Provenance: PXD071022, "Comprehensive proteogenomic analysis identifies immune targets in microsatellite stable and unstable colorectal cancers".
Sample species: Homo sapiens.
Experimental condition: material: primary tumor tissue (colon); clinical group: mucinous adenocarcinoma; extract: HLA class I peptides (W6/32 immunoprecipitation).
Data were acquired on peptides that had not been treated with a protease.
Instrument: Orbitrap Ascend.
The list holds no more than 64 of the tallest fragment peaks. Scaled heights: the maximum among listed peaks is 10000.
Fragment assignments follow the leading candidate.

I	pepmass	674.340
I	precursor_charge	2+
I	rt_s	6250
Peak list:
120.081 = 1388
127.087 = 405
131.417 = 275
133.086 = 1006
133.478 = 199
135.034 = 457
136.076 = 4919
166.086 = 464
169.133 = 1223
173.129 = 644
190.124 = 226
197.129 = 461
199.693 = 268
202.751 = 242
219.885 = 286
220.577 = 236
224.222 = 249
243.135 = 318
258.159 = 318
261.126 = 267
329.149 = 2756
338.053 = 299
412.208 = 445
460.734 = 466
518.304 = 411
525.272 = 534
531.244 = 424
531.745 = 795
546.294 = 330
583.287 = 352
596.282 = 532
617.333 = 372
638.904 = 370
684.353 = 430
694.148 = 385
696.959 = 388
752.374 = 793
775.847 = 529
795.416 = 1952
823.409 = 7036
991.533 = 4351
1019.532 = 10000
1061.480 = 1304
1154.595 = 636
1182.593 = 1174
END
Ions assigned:
mz,ion
166.086,y1 +F
329.149,y2 +Y
525.272,y4 +PV
596.282,b4
752.374,b6 +VG
823.409,b7 +A
412.208,b7^2
460.734,b8^2 +P
1019.532,b9 +V
1182.593,b10 +Y
583.287,b10-NH3^2
795.416,a7
991.533,a9
1154.595,a10
169.133,internal PV-CO
197.129,internal PV
120.081,imm F
136.076,imm Y
First choice: RYFEVGAPVYF
Certainty: near certain, 99%
Mods: none; Calculated mass: 1346.6659 Da; Cleavages seen: 6 of 10; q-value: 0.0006; Source protein: NPC1-like intracellular cholesterol transporter 1 (NPC1L1, Q9UHC9); Order not shown by the fragments: R1-E4, V5-G6